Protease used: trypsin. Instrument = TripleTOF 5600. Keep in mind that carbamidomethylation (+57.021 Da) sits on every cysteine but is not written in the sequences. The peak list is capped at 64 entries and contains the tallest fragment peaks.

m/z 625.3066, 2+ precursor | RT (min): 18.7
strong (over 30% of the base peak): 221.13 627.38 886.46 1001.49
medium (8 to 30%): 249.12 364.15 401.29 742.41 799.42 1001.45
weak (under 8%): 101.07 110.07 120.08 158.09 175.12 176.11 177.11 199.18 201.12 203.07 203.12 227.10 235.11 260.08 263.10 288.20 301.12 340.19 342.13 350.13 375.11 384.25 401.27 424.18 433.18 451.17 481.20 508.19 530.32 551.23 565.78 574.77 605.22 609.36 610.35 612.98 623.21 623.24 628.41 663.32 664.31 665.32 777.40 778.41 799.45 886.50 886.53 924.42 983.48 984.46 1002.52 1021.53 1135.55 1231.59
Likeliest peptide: TFDSGDPELLR
Confidence: 99%
PTMs: none | Molecular formula: C54H84N14O20 | Theoretical neutral mass: 1248.5986 Da | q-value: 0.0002 | Observed mass: 1248.599 Da | Residues whose order the peaks leave open: none
Peak annotations: 175.12 y1; 288.20 y2; 401.29 y3; 530.32 y4; 627.38 y5; 742.41 y6; 799.42 y7; 886.46 y8; 1001.49 y9; 574.77 y10 2+; 249.12 b2; 364.15 b3; 508.19 b5; 623.24 b6; 158.09 y1-NH3; 384.25 y3-NH3; 609.36 y5-H2O; 610.35 y5-NH3; 983.48 y9-H2O; 984.46 y9-NH3; 565.78 y10-H2O 2+; 433.18 b4-H2O; 605.22 b6-H2O; 221.13 a2; 227.10 internal-PE; 235.11 internal-FD-CO; 263.10 internal-FD; 340.19 internal-PEL; 342.13 internal-DPE; 350.13 internal-FDS; 120.08 immonium F